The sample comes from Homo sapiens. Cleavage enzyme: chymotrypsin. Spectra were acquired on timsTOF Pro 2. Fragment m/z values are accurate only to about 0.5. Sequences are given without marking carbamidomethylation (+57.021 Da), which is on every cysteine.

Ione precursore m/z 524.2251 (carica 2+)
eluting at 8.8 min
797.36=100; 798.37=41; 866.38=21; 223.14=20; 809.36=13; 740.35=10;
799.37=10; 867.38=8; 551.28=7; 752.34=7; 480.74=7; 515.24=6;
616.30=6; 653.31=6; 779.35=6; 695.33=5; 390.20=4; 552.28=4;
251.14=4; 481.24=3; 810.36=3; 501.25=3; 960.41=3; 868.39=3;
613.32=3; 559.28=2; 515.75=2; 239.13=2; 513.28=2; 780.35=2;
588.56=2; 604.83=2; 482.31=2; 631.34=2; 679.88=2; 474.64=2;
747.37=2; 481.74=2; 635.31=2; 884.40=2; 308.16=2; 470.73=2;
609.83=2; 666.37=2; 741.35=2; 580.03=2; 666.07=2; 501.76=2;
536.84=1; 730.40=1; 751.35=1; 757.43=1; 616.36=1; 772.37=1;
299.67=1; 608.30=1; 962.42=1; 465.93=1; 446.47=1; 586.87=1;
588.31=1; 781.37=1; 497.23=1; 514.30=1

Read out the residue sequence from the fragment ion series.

Neutral mass 1046.436 Da (precursor m/z 524.2251, 2+).

y series (read from the C-terminus; start 19.018, water plus a proton):
y2 239.13: +220.11 = perhaps G + Y (order unknown)
y? 653.31: +414.18 = residues not identified by this step
y? 740.35: +87.04 = S
y? 797.36: +57.01 = G
y? 960.41: +163.05 = Y
Last y -> MH+ (whole peptide): 87.03 = S

Starting from a proton (1.007), the b series reads from the N-terminus:
b2 251.14: +250.13 = perhaps H + L/I, or S + Y (order unknown)
b? 551.28: +300.14 = perhaps H + Y, or N + W (order unknown)
b? 695.33: +144.05 = perhaps G + S (order unknown)
b? 752.34: +57.01 = G
b? 809.36: +57.02 = G
b? 866.38: +57.02 = G
From the last b ion to the whole peptide (MH+ - H2O): 163.05 = Y

The complement of y 653.31 lies 156.14 from b 551.28: R

Reading, N- to C-terminus: SYGSR[144.05 Da]GGGY (unresolved stretches are given as masses).

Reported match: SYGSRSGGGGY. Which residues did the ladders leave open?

Gap 144.05 -> SG (144.053)
The whole peptide comes to 1046.442 Da, against 1046.436 measured.

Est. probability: 0.99
Fragment ions: a2 at 223.14, y2 at 239.13, b2 at 251.14, y9-H2O 2+ at 390.20, y10 2+ at 480.74, precursor-H2O 2+ at 515.24, b5 at 551.28, y7 at 653.31, b7 at 695.33, y8 at 740.35, y8 13C at 741.35, b8 at 752.34, y9-H2O at 779.35, y9 at 797.36, y9 13C at 798.37, b9 at 809.36, b9 13C at 810.36, b10 at 866.38, b10 13C at 867.38, y10 at 960.41